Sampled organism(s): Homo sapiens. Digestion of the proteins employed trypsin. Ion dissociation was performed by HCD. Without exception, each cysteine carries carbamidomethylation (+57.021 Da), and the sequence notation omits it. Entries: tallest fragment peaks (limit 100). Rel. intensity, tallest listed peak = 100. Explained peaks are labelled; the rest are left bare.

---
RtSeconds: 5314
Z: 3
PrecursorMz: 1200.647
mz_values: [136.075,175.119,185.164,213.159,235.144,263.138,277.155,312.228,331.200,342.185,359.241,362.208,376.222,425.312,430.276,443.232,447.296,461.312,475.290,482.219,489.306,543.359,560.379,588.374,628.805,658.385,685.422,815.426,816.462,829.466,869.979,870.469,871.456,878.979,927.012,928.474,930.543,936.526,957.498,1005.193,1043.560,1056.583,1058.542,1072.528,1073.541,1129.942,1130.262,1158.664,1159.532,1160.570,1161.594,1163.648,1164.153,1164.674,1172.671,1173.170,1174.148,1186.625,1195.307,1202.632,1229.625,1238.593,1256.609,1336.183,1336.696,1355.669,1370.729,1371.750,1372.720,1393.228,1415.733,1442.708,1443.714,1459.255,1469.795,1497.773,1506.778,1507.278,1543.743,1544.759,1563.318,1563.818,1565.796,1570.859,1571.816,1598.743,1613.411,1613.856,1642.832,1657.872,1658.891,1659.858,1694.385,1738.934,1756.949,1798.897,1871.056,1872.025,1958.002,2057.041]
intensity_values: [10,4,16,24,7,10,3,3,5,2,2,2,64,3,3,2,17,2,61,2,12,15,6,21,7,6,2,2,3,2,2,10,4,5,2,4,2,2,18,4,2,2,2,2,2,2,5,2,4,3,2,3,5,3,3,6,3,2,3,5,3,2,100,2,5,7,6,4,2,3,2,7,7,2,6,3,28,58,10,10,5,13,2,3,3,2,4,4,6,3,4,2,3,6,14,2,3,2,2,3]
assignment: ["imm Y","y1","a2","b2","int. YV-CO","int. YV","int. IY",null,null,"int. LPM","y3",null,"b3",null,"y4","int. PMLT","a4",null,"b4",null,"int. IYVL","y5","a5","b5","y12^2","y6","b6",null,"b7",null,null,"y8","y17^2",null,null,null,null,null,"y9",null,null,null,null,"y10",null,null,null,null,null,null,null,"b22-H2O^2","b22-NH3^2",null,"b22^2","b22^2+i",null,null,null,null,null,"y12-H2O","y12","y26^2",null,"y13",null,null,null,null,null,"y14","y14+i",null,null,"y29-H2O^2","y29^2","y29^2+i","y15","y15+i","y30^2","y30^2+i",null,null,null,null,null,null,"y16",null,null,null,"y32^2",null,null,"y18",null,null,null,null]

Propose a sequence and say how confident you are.
1) VIYVLPMLTIKEDKGTGVVTSVPSDSPDDIAALR - 99%

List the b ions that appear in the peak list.
b2, b3, b4, b5, b6, b7 and b22.